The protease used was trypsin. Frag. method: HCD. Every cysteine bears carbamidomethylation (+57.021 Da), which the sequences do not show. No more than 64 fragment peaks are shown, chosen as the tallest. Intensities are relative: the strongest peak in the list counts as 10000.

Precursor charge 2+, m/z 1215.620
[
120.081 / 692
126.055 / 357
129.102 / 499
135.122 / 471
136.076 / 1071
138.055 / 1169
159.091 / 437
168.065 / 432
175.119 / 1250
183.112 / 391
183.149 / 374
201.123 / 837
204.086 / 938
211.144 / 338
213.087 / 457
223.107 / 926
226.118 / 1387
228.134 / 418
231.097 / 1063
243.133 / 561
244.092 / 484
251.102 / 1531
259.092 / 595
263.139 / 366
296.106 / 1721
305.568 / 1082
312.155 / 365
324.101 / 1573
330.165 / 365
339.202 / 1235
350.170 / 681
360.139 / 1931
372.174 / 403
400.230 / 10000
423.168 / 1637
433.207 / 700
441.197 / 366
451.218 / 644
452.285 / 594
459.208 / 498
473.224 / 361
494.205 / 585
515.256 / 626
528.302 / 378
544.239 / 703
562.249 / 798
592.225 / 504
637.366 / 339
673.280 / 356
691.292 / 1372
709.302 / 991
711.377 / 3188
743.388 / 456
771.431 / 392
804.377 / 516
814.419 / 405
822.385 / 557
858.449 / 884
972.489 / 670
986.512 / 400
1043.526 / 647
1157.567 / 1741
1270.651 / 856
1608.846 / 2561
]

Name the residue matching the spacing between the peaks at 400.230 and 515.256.
The spacing of 115.026 matches aspartate (D), whose residue mass is 115.027.

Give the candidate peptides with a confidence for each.
SYVTEELPQLINANFPVDPQR
P(correct): 99%

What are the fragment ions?
400.230 y3 | 711.377 y6 | 1608.846 y14 | 360.139 TEE internal | 1157.567 y10 | 251.102 b2 | 226.118 PQ internal | 691.292 b6-H2O | 175.119 y1 | 339.202 LPQ internal | 136.076 Imm-Y | 231.097 TE internal | 709.302 b6 | 223.107 a2 | 858.449 y7 | 1270.651 y11 | 201.123 VT internal | 562.249 b5-H2O | 433.207 b4-H2O | 120.081 Imm-F | 350.170 b3 | 972.489 y8 | 1043.526 y9 | 451.218 b4 | 515.256 y4 | 259.092 EE internal | 452.285 LPQL internal | 243.133 EL internal | 822.385 b7 | 804.377 b7-H2O | 459.208 VTEE internal | 213.087 DP internal | 228.134 IN internal | 372.174 EEL internal | 183.112 VT-H2O internal | 183.149 LP-CO internal | 263.139 YV internal | 312.155 PVD internal | 330.165 VTE internal | 473.224 TEEL internal | 637.366 PQLINA internal | 211.144 LP internal

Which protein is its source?
S-formylglutathione hydrolase (Esd, Q9R0P3), residues 122 to 142.